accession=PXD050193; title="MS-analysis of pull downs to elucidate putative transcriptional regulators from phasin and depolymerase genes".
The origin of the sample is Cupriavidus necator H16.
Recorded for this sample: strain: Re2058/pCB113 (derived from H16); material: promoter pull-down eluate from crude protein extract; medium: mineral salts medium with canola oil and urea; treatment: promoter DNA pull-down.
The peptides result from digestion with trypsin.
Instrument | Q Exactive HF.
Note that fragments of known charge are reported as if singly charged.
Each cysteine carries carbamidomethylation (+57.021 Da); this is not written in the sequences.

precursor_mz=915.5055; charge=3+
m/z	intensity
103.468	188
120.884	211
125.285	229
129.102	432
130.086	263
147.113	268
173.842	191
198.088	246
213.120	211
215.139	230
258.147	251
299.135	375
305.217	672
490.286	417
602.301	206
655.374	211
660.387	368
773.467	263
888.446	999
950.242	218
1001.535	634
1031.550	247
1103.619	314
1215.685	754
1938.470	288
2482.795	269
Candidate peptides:
1. KAM[Oxidation]LEDIAILTGGTVIAEEIGLTLEK: 90%
Chemical formula: C121H210N28O41S | Theoretical neutral mass: 2743.4929 Da | Precursor mass error: +0.6 ppm | Matched intensity: 57% | Species: Cupriavidus necator | Precursor neutral mass: 2743.495 Da | Residues the ladder does not order: K1-A8, L10-T11, G12-A17, G21-L22, T23-E25
Peak annotations:
  888.446 b8
  1215.685 b11
  1001.535 b9
  129.102 y1-H2O
  490.286 y4
  660.387 y6
  147.113 y1
  130.086 y1-NH3
  773.467 y7
  258.147 y2-H2O
  1031.550 y9
  215.139 internal LT